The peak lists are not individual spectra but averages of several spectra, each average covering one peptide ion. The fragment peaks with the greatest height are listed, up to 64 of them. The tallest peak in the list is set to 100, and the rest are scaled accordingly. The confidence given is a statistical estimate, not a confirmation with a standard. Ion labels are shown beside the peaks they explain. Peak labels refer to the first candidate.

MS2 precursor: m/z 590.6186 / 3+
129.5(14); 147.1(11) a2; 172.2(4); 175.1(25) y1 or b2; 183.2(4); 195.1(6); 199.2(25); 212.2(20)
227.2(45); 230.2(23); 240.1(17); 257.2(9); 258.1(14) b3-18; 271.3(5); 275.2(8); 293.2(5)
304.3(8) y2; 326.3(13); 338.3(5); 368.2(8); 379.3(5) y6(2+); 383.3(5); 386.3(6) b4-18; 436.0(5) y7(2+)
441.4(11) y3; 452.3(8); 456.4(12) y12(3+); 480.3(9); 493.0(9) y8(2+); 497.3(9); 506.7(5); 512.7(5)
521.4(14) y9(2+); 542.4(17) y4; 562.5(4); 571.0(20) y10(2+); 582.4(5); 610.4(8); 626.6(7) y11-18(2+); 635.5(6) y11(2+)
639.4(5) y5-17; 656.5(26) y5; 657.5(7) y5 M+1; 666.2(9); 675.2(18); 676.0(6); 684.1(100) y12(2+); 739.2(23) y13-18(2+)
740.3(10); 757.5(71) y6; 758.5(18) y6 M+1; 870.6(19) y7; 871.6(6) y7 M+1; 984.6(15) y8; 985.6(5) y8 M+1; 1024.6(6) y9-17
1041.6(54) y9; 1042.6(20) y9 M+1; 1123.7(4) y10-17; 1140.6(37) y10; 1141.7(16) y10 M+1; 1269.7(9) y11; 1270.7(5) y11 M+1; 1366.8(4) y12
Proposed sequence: SSTQPEVGNITNTHER 99%
PTMs: none
Share of listed intensity explained: 66%
Bonds covered: 11 of 15
Stretches of unproven order: S1-Q4, E15-R16

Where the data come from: Species sampled: Zea mays. Acquired with HCD fragmentation. Fragments were measured at unit resolution, so match them within 0.5 m/z.